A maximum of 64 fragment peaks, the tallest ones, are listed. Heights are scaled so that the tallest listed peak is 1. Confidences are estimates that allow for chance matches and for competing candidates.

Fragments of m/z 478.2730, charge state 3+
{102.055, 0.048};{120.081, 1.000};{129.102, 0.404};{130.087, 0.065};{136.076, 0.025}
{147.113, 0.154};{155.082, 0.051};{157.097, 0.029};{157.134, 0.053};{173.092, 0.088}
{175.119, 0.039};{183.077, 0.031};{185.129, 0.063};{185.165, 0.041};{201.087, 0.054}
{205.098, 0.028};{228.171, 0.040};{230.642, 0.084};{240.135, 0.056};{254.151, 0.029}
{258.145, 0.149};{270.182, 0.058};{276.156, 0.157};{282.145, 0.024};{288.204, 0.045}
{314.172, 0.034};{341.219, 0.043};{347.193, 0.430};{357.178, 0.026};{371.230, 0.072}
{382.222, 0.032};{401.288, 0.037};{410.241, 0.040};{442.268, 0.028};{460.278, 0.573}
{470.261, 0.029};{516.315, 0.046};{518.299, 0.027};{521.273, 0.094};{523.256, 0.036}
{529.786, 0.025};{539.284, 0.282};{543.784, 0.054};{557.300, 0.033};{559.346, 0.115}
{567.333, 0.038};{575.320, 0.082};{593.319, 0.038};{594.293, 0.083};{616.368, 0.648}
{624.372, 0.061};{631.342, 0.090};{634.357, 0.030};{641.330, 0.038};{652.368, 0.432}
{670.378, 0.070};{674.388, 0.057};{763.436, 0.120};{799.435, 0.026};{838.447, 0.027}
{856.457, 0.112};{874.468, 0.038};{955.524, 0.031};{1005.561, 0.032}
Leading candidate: EAVKELFGVIAEK (0.99)
Mods: none | Share of listed intensity explained: 83% | Backbone bonds with an ion: 10 of 12 | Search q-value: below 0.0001
Explained peaks:
147.113 → y1
276.156 → y2
347.193 → y3
460.278 → y4
230.642 → y4²⁺
559.346 → y5
616.368 → y6
763.436 → y7
382.222 → y7²⁺
1005.561 → y9
567.333 → y10²⁺
201.087 → b2
670.378 → b6
874.468 → b8
129.102 → y1-H2O
130.087 → y1-NH3
258.145 → y2-H2O
442.268 → y4-H2O
183.077 → b2-H2O
282.145 → b3-H2O
410.241 → b4-H2O
539.284 → b5-H2O
652.368 → b6-H2O
799.435 → b7-H2O
856.457 → b8-H2O
955.524 → b9-H2O
102.055 → a1
173.092 → a2
157.097 → internal GV
157.134 → internal IA-CO
185.129 → internal IA
205.098 → internal FG
228.171 → internal VK
270.182 → internal GVI
314.172 → internal IAE
341.219 → internal GVIA
371.230 → internal KEL
518.299 → internal KELF
120.081 → immonium F

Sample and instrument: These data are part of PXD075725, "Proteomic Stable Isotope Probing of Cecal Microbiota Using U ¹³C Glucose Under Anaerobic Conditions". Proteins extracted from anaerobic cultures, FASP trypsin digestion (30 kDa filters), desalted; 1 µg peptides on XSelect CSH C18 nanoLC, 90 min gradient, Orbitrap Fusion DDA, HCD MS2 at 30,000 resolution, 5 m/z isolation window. Experimental condition: organism: mouse cecal microbiota; treatment: 100% U-13C glucose labelling; medium: deoxygenated M9 medium with 0.3 g/L sodium thioglycolate; setting: anaerobic incubation. The proteins were cleaved with trypsin. Mass spectrometer Orbitrap Fusion Lumos, fragmentation HCD.